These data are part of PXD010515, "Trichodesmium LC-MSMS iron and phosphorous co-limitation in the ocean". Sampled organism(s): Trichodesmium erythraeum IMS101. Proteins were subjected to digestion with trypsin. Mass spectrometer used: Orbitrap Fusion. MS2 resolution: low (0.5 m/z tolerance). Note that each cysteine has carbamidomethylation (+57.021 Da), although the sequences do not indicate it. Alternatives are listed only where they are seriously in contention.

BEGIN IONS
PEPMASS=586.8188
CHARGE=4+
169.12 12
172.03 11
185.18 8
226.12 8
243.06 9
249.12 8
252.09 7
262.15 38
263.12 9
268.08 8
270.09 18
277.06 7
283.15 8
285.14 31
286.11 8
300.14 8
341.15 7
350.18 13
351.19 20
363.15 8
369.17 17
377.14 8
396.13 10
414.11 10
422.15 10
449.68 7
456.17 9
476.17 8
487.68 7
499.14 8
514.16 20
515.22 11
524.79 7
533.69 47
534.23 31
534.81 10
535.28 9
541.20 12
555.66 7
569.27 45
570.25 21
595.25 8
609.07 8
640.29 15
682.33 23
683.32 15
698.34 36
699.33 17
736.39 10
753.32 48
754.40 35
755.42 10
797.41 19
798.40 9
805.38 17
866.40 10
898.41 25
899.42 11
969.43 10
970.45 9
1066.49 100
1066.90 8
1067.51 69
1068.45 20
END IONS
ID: FHGNLIALQNGIPATVIAHDSR, 99%
PTMs: none
Chemical formula: C104H166N32O30
Monoisotopic mass: 2343.2448 Da
Mass error: +0.6 ppm
Explained intensity: 51%
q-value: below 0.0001
Protein match: Polysaccharide pyruvyl transferase domain-containing protein (Tery_3237, Q10ZH2)
Position in protein: 291-312
Protein's organism: Trichodesmium erythraeum
Precursor neutral mass: 2343.246 Da
Order taken from the database: F1-H2, G3-N4, Q9-I12, I17-A18, S21-R22
Fragment annotation:
262.15  y2
285.14  b2
377.14  y3
449.68  y8^2
456.17  b4
514.16  y4
533.69  y10^2
569.27  b5
570.25  b5 iso1
640.29  b12^2
682.33  b6
698.34  y6
699.33  y6 iso1
736.39  b7-NH3
753.32  b7
797.41  y7
798.40  y7 iso1
866.40  b8
898.41  y8
899.42  y8 iso1
969.43  y9
1066.49  y10